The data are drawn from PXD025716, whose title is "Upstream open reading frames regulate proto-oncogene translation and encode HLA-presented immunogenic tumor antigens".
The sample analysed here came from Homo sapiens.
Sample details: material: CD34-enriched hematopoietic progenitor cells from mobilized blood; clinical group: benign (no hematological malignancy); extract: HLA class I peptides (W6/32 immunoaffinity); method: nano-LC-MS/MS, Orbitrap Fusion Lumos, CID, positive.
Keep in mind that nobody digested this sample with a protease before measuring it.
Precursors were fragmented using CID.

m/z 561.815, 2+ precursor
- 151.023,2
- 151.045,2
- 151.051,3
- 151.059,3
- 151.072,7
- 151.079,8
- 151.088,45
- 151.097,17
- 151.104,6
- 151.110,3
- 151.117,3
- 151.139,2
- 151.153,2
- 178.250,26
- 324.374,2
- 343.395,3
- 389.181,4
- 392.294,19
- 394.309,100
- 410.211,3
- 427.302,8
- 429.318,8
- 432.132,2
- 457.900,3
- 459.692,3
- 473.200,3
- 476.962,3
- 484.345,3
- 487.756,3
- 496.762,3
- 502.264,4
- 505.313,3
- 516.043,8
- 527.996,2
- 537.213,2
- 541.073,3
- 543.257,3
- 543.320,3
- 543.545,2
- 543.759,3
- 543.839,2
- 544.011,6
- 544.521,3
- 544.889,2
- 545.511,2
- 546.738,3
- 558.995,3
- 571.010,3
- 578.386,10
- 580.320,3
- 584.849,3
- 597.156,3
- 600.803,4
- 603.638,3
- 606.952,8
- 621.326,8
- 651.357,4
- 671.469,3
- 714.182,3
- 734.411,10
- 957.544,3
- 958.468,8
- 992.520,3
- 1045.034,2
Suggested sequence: VVSSVAGLMLF (confidence 90%)
PTMs: none
Monoisotopic mass: 1121.6155 Da
Bonds covered: 4 of 10
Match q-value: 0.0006
Protein: Cas scaffolding protein family member 4 (CASS4, Q9NQ75)
Location: 451-461
Observed mass: 1121.615 Da
Order not shown by the fragments: V1-V5, G7-L8, M9-L10
Peak annotations: 410.21 y3 | 580.32 y5 | 651.36 y6 | 543.32 b6 | 957.54 b10